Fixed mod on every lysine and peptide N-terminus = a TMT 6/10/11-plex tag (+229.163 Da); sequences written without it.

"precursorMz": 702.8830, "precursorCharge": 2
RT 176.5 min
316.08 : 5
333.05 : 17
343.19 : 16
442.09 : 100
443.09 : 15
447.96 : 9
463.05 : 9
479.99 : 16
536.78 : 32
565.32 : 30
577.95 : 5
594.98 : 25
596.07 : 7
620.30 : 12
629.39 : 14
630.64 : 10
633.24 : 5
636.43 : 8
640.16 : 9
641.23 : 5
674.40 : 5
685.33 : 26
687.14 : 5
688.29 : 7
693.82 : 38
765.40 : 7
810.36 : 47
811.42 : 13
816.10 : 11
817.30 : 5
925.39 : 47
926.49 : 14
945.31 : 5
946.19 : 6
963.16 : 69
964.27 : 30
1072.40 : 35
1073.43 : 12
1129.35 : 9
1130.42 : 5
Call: LVPTGLDFGQE, secure, 99%
Molecular formula: C61[13C]4H102N13[15N]O20
Theoretical neutral mass: 1403.7499 Da
Precursor error: +1.1 ppm
Matched intensity: 74%
Bonds covered: 7 of 10
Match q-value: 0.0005
Protein: 28S rRNA (cytosine(4447)-C(5))-methyltransferase (NOP2, P46087)
Position in protein: 539-549
Taxon: Homo sapiens
Peptide ends: one end was not made by the enzyme
Order not shown by the fragments: P3-T4, G5-L6, Q10-E11
Fragment assignments: 442.09 b2 | 963.16 y9 | 810.36 b6 | 925.39 b7 | 693.82 p-H2O²⁺ | 1072.40 b8 | 964.27 y9 M+1 | 594.98 y5 | 333.05 y3 | 479.99 y4 | 343.19 b1 | 443.09 b2 M+1 | 926.49 b7 M+1 | 811.42 b6 M+1 | 1073.43 b8 M+1 | 640.16 b4 | 463.05 y4-NH3 | 1129.35 b9 | 596.07 y5 M+1 | 946.19 y9-NH3 | 1130.42 b9 M+1 | 945.31 y9-H2O | 577.95 y5-NH3 | 641.23 b4 M+1

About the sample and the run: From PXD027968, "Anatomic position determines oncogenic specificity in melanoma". The sample derives from Homo sapiens. Conditions of this sample: strain: WM3918; material: melanoma cells; genotype: CRKL overexpression; extract: anti-V5 immunoprecipitation; multiplexed groups: V5-tagged CRKL bait (6 replicates) and untagged CRKL control (5 replicates). Digestion enzyme: trypsin. Recorded with CID fragmentation (instrument: Orbitrap Fusion Lumos). Fragment masses are of low resolution, good to about 0.5 m/z.